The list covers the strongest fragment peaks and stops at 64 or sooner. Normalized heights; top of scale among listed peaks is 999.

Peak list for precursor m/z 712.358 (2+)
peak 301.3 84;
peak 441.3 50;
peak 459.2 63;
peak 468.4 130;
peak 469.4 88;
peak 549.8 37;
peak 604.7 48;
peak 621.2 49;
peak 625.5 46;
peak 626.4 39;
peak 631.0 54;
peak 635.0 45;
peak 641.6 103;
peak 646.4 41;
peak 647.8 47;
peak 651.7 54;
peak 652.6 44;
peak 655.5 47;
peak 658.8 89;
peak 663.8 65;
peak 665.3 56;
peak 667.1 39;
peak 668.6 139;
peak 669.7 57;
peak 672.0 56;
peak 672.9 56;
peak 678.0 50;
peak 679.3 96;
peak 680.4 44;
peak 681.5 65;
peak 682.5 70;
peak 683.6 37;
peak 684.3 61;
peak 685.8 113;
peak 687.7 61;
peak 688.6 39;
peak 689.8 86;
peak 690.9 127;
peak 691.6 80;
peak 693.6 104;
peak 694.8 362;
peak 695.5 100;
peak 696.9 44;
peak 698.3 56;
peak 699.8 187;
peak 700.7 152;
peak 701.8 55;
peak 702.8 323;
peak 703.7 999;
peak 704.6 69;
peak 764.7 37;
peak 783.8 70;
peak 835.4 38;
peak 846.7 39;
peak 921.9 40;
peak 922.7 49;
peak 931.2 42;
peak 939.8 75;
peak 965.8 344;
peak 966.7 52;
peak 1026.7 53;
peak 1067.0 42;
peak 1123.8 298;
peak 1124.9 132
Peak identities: 641.6 [y6], 965.8 [y9 +PIN], 1123.8 [y11 +GT], 301.3 [b2 +HY], 441.3 [b4-18], 651.7 [b6-18], 703.7 [p-18^2+], 966.7 [y9 iso1], 1124.9 [y11 iso1]
Ranked matches:
#1 HYGTPINPASPNR	very strong, 98%
Explained intensity: 33%
Bond coverage: 3 of 12
Species: Selaginella moellendorffii

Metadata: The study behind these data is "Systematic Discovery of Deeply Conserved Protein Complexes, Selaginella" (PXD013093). The sample was sourced from Selaginella moellendorffii. Experimental condition: run type: fraction series; material: green tissue; extract: native protein extract, size exclusion chromatography; fraction: SEC fraction 20. Digestion of the proteins employed trypsin. The instrument used was Orbitrap Fusion Lumos. Fragment tolerance: 0.5 m/z.